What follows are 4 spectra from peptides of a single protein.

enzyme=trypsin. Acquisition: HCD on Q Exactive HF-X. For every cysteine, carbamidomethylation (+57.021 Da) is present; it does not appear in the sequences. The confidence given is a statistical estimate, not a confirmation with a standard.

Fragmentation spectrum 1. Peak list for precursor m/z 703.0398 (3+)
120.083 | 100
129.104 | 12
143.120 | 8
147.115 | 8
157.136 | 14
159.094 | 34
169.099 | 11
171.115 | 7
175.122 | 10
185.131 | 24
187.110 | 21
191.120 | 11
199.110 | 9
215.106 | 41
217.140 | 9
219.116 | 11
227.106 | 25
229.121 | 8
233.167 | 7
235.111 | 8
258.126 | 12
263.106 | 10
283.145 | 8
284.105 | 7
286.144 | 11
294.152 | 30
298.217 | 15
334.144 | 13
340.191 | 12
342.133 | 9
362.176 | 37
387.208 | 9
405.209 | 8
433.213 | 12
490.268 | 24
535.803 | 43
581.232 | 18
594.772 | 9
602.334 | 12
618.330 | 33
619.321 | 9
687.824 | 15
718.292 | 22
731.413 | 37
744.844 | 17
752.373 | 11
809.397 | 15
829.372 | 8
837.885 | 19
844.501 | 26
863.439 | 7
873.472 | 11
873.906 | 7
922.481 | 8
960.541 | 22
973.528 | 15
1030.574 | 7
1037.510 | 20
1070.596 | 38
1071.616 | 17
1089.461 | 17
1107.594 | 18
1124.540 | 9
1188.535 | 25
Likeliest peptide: M[Oxidation]KFSELGLDPELLQSVER, high, 99%
Assigned peaks:
120.08  imm F
535.80  y9(2+)
1070.60  y9
731.41  y6
618.33  y5
844.50  y7
490.27  y4
1037.51  b9
809.40  b7
340.19  internal PEL
752.37  b6
286.14  internal GLD
175.12  y1
342.13  internal DPE
922.48  b8
Probably co-isolated: VDFAWNSVVEEIHGDDM[Oxidation]K, charge 3, m/z 703.00; its peaks: y1 147.12, b2 215.11, y2 294.15, b3 362.18, b4 433.21, y5 581.23, y6 718.29, y9 1089.46, y10 1188.54

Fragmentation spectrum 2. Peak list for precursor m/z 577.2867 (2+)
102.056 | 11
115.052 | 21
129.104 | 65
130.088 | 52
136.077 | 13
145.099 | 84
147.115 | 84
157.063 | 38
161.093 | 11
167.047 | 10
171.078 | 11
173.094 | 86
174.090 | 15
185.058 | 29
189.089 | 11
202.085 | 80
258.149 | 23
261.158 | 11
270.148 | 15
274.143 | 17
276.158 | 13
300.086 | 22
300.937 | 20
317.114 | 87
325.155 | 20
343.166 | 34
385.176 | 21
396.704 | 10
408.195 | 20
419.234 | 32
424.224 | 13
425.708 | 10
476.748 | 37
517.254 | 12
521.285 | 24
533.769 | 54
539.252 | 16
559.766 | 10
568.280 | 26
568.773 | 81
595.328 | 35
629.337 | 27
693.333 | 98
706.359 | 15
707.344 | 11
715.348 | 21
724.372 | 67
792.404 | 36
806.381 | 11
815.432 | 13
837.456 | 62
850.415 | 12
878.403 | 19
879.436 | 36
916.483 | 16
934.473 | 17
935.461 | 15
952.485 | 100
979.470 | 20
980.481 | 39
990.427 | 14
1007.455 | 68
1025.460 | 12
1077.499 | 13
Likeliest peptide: SNDLERYEK, high, 99%
Assigned peaks:
952.49  y7
317.11  b3
147.12  y1
568.77  p-NH3(2+)
202.09  b2
1007.46  b8
724.37  y5
129.10  y1-H2O
837.46  y6
533.77  y8(2+)
130.09  y1-NH3
476.75  y7(2+)
595.33  y4
343.17  internal NDL
419.23  y6(2+)
185.06  b2-NH3
568.28  p-H2O(2+)
258.15  y2-H2O
300.09  b3-NH3
715.35  b6
934.47  y7-H2O
706.36  y5-H2O
174.09  a2
935.46  y7-NH3
990.43  b8-NH3
276.16  y2
136.08  imm Y
707.34  y5-NH3
102.06  imm E
Probably co-isolated: TATSVGDIM[Oxidation]NK, charge 2, m/z 576.79; its peaks: b2 173.09, y2 261.16, b3 274.14, y3 408.20, y4 521.29, y6 693.33, y7 792.40, y8 879.44, y9 980.48

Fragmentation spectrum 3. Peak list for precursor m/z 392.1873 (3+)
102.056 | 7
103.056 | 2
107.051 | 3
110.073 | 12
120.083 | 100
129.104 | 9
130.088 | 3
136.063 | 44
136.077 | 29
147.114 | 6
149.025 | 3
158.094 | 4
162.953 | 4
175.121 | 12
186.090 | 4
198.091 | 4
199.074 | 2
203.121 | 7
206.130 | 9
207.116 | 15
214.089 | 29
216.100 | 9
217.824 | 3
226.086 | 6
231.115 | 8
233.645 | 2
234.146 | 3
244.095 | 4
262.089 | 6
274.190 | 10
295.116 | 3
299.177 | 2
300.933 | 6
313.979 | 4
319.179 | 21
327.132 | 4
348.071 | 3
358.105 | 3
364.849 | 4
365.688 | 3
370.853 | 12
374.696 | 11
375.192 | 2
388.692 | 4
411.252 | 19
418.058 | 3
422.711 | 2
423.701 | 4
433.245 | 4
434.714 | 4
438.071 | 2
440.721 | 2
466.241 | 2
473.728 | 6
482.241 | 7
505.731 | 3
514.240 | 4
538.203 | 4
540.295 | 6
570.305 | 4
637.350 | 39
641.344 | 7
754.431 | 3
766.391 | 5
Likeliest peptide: FM[Oxidation]NEPEHVR, high, 99%
Assigned peaks:
120.08  imm F
637.35  y5
319.18  y5(2+)
411.25  y3
175.12  y1
370.85  p-CH4SO(3+)
110.07  imm H
374.70  y6-H2O(2+)
274.19  y2
216.10  internal NE-CO
206.13  y3(2+)
231.12  b2-CH4SO
482.24  y8-CH4SO(2+)
102.06  imm E
540.30  y4
262.09  internal M[Oxidation]N
226.09  internal NE-H2O
766.39  y6
514.24  y8(2+)
538.20  b4
244.10  internal NE
158.09  y1-NH3
295.12  b2
505.73  y8-NH3(2+)
375.19  y6-NH3(2+)
440.72  y7(2+)

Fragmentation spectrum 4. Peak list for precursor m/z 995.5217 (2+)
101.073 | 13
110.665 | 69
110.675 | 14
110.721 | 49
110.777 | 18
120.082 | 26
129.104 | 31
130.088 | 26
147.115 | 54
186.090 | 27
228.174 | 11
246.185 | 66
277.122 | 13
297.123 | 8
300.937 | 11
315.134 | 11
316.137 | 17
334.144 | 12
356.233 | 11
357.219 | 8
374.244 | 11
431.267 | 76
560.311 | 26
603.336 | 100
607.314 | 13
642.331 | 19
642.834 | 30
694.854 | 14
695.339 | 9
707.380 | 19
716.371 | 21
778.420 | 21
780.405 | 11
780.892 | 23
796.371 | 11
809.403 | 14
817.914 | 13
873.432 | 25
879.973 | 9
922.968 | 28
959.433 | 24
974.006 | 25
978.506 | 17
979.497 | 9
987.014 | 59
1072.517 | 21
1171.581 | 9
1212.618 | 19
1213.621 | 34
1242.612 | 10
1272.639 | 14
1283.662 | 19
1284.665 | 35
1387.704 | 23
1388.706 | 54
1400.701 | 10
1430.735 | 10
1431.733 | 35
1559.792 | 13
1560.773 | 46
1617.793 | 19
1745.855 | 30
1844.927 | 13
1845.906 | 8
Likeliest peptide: MTTLRPPTNAEAFEGQVK, high, 99%
Assigned peaks:
603.34  b5
431.27  y4
246.19  y2
987.01  p-NH3(2+)
147.12  y1
129.10  y1-H2O
642.83  b12(2+)+i
120.08  imm F
560.31  y5
130.09  y1-NH3
1387.70  y13
778.42  y7
1212.62  b11
642.33  b12(2+)
707.38  y6
1283.66  b12
978.51  y9
316.14  b3-H2O
1272.64  y12-H2O
101.07  imm Q
334.14  b3
315.13  internal NAE
374.24  y3
356.23  y3-H2O
228.17  y2-H2O
1430.74  b13
357.22  y3-NH3
297.12  internal NAE-H2O
Probably co-isolated: AMNDCGATVIYTYQNDR, charge 2, m/z 996.44; its peaks: y6 796.37, y7 959.43, y8 1072.52, y12 1400.70

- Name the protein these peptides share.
  DEAD-box ATP-dependent RNA helicase CshA (cshA, A0AAW9JPV5, Carnobacterium maltaromaticum).

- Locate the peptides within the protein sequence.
  MKFSELGLDPELLQSVER (1-18), FMNEPEHVR (195-203), MTTLRPPTNAEAFEGQVK (362-379), SNDLERYEK (391-399).

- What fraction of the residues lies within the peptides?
  10% of the sequence (54 out of 541 residues).